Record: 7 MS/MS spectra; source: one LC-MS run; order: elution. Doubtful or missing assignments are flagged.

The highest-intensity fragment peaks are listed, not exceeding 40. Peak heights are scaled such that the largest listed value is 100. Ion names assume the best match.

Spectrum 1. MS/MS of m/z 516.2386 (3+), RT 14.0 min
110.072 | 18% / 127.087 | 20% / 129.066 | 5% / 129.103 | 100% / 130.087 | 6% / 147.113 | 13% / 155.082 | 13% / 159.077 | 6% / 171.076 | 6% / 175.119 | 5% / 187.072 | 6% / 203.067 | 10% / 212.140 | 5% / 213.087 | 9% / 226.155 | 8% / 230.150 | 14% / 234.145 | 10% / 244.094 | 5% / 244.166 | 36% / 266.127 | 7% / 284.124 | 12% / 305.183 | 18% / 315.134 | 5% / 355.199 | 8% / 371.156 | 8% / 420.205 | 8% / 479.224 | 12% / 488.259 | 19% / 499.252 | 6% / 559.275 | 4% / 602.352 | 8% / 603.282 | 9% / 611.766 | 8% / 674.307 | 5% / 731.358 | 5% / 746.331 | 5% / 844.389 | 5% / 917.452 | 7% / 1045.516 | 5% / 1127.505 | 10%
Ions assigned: 175.119: y_1, 488.259: y_5, 603.282: y_6, 844.389: y_9, 479.224: y_10^2, 1127.505: y_12, 155.082: b_2, 420.205: b_5, 127.087: a_2, 244.094: internal-GAD, 266.127: internal-AGH, 284.124: internal-P(ox)GP(ox), 110.072: imm(H)
Proposed peptide: GPAGHP(ox)GP(ox)P(ox)GADGAQGR
Match probability: 0.40
Alternative assignments: none of these (confidence 0.60)

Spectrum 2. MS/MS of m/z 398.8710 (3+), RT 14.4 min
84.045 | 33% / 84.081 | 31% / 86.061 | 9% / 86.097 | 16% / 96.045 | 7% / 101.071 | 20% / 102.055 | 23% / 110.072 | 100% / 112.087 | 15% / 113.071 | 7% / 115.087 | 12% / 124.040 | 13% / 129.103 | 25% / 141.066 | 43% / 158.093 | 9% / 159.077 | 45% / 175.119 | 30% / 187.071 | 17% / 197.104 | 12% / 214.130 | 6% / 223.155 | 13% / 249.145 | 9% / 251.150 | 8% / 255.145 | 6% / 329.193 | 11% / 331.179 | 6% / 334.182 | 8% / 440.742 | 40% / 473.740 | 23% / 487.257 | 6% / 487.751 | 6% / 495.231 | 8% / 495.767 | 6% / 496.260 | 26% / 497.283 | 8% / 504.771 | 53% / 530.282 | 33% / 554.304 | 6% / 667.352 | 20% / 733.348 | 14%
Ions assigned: 175.119: y_1, 329.193: y_3, 497.283: y_5, 249.145: y_5^2, 554.304: y_6, 667.352: y_7, 334.182: y_7^2, 440.742: y_9^2, 504.771: y_10^2, 187.071: b_2, 158.093: y_1-17, 255.145: y_2-17, 496.260: y_10-17^2, 159.077: a_2, 84.045: imm(E-18), 101.071: imm(Q), 102.055: imm(E), 112.087: imm(R-17)
Proposed peptide: GEQGRP(ox)GPAGPR
Match probability: 0.90

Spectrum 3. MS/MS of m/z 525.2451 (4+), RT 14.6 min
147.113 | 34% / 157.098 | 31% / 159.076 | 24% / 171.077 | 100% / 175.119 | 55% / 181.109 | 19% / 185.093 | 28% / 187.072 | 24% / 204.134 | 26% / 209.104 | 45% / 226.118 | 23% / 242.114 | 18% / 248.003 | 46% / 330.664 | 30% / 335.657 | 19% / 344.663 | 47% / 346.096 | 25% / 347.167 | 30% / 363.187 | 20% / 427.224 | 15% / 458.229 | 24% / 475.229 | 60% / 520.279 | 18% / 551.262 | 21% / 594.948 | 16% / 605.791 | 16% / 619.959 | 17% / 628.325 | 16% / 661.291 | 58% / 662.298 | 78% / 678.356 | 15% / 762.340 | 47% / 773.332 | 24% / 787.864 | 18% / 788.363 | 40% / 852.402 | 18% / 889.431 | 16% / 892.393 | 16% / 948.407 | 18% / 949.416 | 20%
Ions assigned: 175.119: y_1, 347.167: y_3, 475.229: y_4, 661.291: y_6, 762.340: y_7, 948.407: y_9, 787.864: y_15^2, 171.077: b_2, 242.114: b_3, 889.431: b_10-18, 226.118: internal-AGP, 949.416: y_9 M+1
Proposed peptide: GP(ox)AGPQGP(ox)RGDKGETGEQGDR
Match probability: 0.35
Alternative assignments: none of these (confidence 0.65)

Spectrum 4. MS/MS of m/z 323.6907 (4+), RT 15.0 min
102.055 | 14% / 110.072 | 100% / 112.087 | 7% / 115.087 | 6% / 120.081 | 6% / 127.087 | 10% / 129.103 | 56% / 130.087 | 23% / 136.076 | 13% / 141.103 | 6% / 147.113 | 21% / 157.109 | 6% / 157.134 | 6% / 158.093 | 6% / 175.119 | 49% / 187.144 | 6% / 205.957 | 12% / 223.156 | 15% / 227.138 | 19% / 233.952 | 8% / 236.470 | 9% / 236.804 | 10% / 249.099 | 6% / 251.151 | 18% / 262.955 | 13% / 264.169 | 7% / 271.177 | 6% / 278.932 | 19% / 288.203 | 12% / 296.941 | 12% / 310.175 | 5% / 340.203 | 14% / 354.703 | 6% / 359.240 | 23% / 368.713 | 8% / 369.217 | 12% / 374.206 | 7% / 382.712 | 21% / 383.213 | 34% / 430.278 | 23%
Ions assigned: 175.119: y_1, 288.203: y_2, 359.240: y_3, 430.278: y_4, 264.169: y_5^2, 236.470: b_6^3, 382.712: b_7^2, 157.109: y_1-18, 158.093: y_1-17, 271.177: y_2-17, 102.055: imm(E), 110.072: imm(H), 112.087: imm(R-17), 236.804: b_6^3 M+1, 383.213: b_7^2 M+1
Proposed peptide: RKGVEHGPAAIR isolated at M+1
Match probability: 0.99

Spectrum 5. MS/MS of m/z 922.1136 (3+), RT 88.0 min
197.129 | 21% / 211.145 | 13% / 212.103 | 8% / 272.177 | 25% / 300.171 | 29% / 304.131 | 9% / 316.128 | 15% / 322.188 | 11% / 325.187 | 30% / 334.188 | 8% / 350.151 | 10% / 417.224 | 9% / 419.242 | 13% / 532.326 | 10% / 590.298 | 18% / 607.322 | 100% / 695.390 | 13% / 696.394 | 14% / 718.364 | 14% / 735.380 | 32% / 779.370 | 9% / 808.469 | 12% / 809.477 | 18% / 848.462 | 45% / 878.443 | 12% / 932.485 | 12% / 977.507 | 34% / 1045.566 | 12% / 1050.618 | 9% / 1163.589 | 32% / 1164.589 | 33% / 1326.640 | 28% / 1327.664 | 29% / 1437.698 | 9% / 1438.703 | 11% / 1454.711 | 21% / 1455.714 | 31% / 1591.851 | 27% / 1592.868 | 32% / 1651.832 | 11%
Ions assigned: 322.188: y_2, 607.322: y_5, 735.380: y_6, 848.462: y_7, 977.507: y_8, 1163.589: y_9, 1326.640: y_10, 1454.711: y_11, 590.298: y_5-17, 304.131: b_3-18, 197.129: internal-PV, 316.128: internal-WE, 325.187: internal-PVQ, 350.151: internal-YW, 1164.589: y_9 M+1, 1455.714: y_11 M+1
Proposed peptide: ASYSGVSLFSN(deam)PVQYWEIQPSTFR
Match probability: 0.45
Alternative assignments: ASYSGVSLFSNPVQ(deam)YWEIQPSTFR (confidence 0.25); ASYSGVSLFSNPVQYWEIQPSTFR isolated at M+1 (confidence 0.10); none of these (confidence 0.20)

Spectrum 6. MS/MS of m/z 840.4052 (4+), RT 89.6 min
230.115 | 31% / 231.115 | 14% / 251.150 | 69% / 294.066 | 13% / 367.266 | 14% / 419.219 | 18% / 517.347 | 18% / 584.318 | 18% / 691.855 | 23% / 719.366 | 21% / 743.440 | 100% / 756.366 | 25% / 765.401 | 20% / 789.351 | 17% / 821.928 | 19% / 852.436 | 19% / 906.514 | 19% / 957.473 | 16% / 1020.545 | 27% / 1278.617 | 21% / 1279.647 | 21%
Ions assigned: 517.347: y_4, 743.440: y_6, 906.514: y_7, 1020.545: y_8, 1278.617: y_10, 251.150: b_2, 419.219: b_3-18, 756.366: b_13-17^2
Proposed peptide: HLWKPAVEAYGEFLC(cam)MFEENYPETLKR isolated at M+1
Match probability: 0.60
Alternative assignments: none of these (confidence 0.40)

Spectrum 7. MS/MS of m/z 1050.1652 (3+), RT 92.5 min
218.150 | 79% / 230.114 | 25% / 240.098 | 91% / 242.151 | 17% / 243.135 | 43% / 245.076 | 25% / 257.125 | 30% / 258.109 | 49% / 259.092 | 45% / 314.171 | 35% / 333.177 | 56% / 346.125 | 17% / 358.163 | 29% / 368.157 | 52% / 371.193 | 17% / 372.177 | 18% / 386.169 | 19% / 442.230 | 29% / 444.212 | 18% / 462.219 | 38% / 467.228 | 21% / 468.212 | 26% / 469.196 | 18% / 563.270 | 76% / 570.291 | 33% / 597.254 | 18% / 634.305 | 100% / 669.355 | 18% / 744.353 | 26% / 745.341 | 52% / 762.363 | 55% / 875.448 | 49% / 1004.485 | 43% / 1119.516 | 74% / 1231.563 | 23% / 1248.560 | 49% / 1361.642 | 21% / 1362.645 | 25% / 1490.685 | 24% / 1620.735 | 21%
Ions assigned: 218.150: y_2, 333.177: y_3, 462.219: y_4, 563.270: y_5, 634.305: y_6, 762.363: y_7, 875.448: y_8, 1004.485: y_9, 1119.516: y_10, 1248.560: y_11, 1361.642: y_12, 1490.685: y_13, 314.171: b_3, 442.230: b_4, 570.291: b_5, 669.355: b_6, 444.212: y_4-18, 744.353: y_7-18, 745.341: y_7-17, 1231.563: y_21-17^2, 230.114: internal-TQ, 240.098: internal-EQ-18, 242.151: internal-QL, 243.135: internal-LE, 245.076: internal-ED, 257.125: internal-QQ, 258.109: internal-EQ, 259.092: internal-EE, 346.125: internal-TED, 358.163: internal-VEE, 368.157: internal-EQQ-18, 371.193: internal-LEQ, 372.177: internal-LEE, 386.169: internal-EQQ, 1362.645: y_12 M+1
Proposed peptide: ALEQQVEEMKTQLEELEDELQATEDAK isolated at M+1
Match probability: 0.65
Alternative assignments: ALEQQVEEMKTQ(deam)LEELEDELQATEDAK (confidence 0.10); none of these (confidence 0.25)

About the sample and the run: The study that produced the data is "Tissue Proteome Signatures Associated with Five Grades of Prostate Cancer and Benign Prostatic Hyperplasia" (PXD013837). organism=Homo sapiens. Sample conditions: material: prostate tissue; clinical group: benign prostatic hyperplasia. Digestion was done with trypsin. The instrument in this experiment was Q Exactive; ions were fragmented by HCD.